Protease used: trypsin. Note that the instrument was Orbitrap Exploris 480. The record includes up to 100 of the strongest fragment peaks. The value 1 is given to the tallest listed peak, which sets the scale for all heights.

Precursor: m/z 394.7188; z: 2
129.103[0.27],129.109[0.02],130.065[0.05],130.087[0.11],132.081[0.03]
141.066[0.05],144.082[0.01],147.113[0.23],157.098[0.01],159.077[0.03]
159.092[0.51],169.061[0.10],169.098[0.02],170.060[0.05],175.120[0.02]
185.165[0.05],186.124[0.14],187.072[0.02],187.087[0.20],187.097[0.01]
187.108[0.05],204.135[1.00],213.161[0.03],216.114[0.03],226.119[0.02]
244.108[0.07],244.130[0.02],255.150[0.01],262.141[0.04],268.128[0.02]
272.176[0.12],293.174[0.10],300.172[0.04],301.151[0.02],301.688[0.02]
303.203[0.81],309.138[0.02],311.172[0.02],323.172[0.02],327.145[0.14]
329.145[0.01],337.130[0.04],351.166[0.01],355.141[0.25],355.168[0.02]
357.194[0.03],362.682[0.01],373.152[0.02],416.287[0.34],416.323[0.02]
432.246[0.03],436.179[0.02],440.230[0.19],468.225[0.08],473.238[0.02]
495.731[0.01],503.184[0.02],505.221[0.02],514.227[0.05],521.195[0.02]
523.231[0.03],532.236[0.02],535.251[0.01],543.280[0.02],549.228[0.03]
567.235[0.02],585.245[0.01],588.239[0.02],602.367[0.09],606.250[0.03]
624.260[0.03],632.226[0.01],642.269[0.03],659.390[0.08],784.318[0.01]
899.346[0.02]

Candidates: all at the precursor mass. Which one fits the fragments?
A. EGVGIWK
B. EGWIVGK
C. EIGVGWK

B, that is, EGWIVGK.

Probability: 99%
Fragment matches: y1-H2O (129.103), y1-NH3 (130.087), y1 (147.113), int VG (157.098), a2 (159.077), imm(W) (159.092), b2-H2O (169.061), int IV-CO (185.165), y2-H2O (186.124), b2 (187.072), y2-NH3 (187.108), y2 (204.135), int IV (213.161), int GW-CO (216.114), int GW (244.108), int WI-CO (272.176), y5-NH3^2+ (293.174), int WI (300.172), y5^2+ (301.688), y3 (303.203), b3-H2O (355.141), int GWI (357.194), b3 (373.152), y4 (416.287), b4-H2O (468.225), y5 (602.367), y6 (659.390)